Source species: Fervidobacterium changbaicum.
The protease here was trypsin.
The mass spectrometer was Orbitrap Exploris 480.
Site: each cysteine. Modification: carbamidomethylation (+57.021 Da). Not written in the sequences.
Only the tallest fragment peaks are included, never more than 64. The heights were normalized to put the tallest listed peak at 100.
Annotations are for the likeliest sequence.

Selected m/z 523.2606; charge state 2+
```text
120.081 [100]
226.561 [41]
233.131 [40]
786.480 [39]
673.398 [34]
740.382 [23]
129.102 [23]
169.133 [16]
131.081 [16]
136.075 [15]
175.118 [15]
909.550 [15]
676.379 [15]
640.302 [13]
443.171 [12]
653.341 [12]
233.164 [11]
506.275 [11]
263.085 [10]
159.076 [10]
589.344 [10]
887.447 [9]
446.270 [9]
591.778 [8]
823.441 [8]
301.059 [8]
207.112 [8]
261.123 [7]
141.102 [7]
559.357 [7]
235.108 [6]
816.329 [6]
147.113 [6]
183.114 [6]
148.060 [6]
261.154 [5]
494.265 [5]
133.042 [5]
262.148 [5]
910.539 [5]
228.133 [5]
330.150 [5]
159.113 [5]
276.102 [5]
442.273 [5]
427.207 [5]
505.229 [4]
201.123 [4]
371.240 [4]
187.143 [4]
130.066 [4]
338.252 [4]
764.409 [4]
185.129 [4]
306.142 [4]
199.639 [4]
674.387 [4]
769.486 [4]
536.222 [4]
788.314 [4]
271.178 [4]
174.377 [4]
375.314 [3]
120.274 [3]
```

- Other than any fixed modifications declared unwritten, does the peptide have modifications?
  Yes - oxidation on M7.

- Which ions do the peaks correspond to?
  y1 +R 175.118; y4 +AM(+15.99)I 506.275; y5 +F 653.341; y6 +S 740.382; y7 +F 887.447; b2 +SA 159.076; b3 +F 306.142; y2-NH3 271.178; y3-CH4SO 371.240; y4-CH4SO 442.273; y5-CH4SO 589.344; y6-CH4SO 676.379; y7-CH4SO 823.441; a2 131.081; immonium F 120.081

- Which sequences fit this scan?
    SAFSFAM(+15.99)IR: 99%